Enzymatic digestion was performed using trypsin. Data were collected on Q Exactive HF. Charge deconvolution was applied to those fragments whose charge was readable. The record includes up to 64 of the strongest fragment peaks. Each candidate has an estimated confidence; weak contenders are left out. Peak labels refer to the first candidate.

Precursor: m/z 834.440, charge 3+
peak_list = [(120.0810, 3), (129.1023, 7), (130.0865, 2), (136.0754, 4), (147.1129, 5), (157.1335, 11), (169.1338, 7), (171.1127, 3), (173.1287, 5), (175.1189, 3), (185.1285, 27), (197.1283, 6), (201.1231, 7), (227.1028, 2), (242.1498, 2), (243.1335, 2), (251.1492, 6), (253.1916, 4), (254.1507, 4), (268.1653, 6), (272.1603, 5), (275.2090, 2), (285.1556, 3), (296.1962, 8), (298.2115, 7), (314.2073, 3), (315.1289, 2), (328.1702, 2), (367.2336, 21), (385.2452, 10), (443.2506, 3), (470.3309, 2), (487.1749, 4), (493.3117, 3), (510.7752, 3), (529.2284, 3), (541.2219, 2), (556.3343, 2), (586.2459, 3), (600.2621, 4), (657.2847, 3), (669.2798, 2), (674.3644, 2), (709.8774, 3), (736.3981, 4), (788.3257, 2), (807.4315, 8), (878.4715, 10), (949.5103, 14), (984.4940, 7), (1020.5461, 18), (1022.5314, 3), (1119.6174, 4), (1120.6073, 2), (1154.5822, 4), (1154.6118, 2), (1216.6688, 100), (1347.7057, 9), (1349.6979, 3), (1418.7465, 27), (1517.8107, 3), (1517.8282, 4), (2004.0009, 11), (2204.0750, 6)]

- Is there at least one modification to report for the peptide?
  No modification to report.

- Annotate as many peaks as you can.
  y1 at 147.1129; y2 at 275.2090; y4 at 493.3117; y6 at 736.3981; y7 at 807.4315; y8 at 878.4715; y9 at 949.5103; y10 at 1020.5461; y10 2+ at 510.7752; y11 at 1119.6174; y12 at 1216.6688; y13 at 1347.7057; y13 2+ at 674.3644; y14 at 1418.7465; y14 2+ at 709.8774; y15 at 1517.8107; y20 at 2004.0009; y22 at 2204.0750; b2 at 185.1285; b3 at 298.2115; b4 at 385.2452; b10 at 984.4940; b12 at 1154.6118; y1-H2O at 129.1023; y1-NH3 at 130.0865; b4-H2O at 367.2336; a2 at 157.1335; int. PV-CO at 169.1338; int. LG at 171.1127; int. LS-CO at 173.1287; int. PV at 197.1283; int. LS at 201.1231; int. AVA at 242.1498; int. ALS-H2O at 254.1507; int. PVA at 268.1653; int. ALS at 272.1603; int. NAV at 285.1556; int. LSL-H2O at 296.1962; int. LSL at 314.2073; int. ENA at 315.1289; int. MPV at 328.1702; imm. F at 120.0810

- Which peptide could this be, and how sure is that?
  1. LALSLGDENAVAMPVAAAANEAFKK: secure